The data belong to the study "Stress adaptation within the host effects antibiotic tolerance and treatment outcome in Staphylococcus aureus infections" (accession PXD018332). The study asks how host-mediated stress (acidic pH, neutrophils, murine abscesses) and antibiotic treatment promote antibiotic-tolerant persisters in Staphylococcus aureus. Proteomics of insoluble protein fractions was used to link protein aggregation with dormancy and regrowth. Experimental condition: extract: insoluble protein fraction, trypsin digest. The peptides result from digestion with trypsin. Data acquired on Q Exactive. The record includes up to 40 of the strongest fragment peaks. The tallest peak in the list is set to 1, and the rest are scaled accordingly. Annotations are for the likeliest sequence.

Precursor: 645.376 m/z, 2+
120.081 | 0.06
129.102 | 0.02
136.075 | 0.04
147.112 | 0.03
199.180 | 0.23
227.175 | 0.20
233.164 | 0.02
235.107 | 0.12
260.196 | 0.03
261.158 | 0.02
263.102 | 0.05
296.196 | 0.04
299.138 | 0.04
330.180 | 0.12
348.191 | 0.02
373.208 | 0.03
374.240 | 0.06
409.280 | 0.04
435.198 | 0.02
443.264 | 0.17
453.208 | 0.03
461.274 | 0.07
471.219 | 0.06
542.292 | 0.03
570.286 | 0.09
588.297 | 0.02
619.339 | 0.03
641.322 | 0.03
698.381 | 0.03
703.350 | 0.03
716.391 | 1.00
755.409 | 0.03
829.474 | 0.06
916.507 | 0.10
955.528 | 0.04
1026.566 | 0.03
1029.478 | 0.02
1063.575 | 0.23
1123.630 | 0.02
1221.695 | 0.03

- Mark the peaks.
  y(1) +K (147.11), y(7) (619.34), y(8) +P (716.39), y(9) +I (829.47), y(11) +FS (1063.58), b(2) +LI (227.18), b(3) +F (374.24), b(4) +S (461.27), b(9) (916.51), y(1)-H2O (129.10), y(8)-H2O (698.38), b(4)-H2O (443.26), b(10)-H2O (955.53), b(11)-H2O (1026.57), a(2) (199.18), IF-CO internal (233.16), FS internal (235.11), IF internal (261.16), IFS-H2O internal (330.18), IFS internal (348.19), PGSTGA internal (471.22), imm. F (120.08)

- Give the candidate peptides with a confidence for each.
  1) LIFSIPGSTGAVK	secure

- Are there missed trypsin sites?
  The peptide contains none.

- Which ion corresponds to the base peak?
  That's y(8) at m/z 716.391, in other words the last 8 residues (PGSTGAVK), charge 1+.

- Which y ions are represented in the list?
  y1, y7, y8, y9 and y11.